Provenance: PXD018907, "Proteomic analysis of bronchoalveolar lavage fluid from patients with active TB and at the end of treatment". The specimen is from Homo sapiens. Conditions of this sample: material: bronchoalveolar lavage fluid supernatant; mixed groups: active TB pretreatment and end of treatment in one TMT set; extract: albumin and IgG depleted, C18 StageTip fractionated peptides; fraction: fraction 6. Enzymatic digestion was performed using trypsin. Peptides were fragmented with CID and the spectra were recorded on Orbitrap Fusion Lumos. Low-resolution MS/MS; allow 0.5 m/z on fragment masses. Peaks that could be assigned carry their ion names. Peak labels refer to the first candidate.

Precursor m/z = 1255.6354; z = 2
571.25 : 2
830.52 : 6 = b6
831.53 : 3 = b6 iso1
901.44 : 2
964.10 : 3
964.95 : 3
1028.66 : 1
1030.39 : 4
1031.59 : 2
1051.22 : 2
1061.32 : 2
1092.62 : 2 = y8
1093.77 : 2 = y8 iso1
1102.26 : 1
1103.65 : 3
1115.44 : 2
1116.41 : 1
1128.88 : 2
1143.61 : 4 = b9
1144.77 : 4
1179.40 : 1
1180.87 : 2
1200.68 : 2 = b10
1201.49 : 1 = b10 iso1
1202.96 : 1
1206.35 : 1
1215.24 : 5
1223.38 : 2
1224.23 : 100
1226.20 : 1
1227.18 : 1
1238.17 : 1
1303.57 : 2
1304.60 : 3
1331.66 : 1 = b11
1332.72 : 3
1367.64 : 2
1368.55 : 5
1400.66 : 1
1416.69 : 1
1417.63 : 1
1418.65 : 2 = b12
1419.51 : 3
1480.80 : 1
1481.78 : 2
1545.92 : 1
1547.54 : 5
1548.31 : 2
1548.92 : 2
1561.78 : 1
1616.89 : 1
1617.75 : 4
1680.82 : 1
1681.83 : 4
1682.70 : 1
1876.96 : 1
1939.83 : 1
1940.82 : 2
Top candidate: (+229.16)-IVEGSDAEIGMSPWQVM(+15.99)LFR
Probability: 90%
Elemental formula: C109[13C]4H177N26[15N]O33S2 | Error: +0.6 ppm | Cleavages seen: 5 of 19 | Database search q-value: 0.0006 | Protein match: Prothrombin (F2, P00734) | Species: Homo sapiens | Order taken from the database: I1-D6, A7-I9, P13-R20